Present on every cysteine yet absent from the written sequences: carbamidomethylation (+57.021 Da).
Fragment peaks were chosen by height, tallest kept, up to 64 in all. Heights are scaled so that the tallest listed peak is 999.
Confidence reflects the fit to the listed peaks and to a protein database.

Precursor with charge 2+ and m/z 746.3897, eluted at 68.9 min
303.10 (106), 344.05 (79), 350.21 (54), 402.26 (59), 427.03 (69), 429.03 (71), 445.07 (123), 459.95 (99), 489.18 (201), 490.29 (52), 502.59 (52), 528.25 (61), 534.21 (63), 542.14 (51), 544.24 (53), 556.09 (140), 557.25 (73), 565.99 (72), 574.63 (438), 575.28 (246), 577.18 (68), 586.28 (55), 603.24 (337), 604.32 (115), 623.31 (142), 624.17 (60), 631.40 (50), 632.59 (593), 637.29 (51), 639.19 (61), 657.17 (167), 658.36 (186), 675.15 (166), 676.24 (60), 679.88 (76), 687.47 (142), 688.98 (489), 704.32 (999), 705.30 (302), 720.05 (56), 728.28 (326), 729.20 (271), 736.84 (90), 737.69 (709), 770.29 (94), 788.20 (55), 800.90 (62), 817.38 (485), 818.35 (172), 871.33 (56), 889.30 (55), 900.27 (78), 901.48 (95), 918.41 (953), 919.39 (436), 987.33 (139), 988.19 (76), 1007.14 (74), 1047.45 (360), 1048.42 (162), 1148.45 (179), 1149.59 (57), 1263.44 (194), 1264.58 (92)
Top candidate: DIDTETLTNSVKR
Confidence: 99%
Modified residues: none
Chemical formula: C61H106N18O25
Monoisotopic mass: 1490.7577 Da
Error: +4.8 ppm
Bond coverage: 11 of 12
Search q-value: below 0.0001
From protein: Putative lipopolysaccharide heptosyltransferase 4 (waaU, P27242)
Species: Escherichia coli
Marked peaks: y2 = 303.10 | y3 = 402.26 | y4 = 489.18 | y5 = 603.24 | y6 = 704.32 | y7 = 817.38 | y8 = 918.41 | y8 2+ = 459.95 | y9 = 1047.45 | y10 = 1148.45 | y10 2+ = 574.63 | y11 = 1263.44 | y11 2+ = 632.59 | y12 2+ = 688.98 | b3 = 344.05 | b4 = 445.07 | b6 = 675.15 | b7 = 788.20 | b8 = 889.30 | y5-NH3 = 586.28 | y8-NH3 = 901.48 | y11-H2O 2+ = 623.31 | b4-H2O = 427.03 | b5-H2O = 556.09 | b6-H2O = 657.17 | b7-H2O = 770.29 | b8-H2O = 871.33 | parent-H2O 2+ = 737.69 | y4 isotope = 490.29 | y5 isotope = 604.32 | b6 isotope = 676.24 | y6 isotope = 705.30 | y7 isotope = 818.35 | y8 isotope = 919.39 | y9 isotope = 1048.42 | y10 isotope = 1149.59 | y11 isotope = 1264.58

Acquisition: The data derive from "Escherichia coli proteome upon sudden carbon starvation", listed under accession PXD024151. Organism of origin: Escherichia coli. Recorded for this sample: material: cells. The proteins were cleaved with trypsin. Measured on LTQ Orbitrap Elite (CID). Fragment tolerance: 0.5 m/z.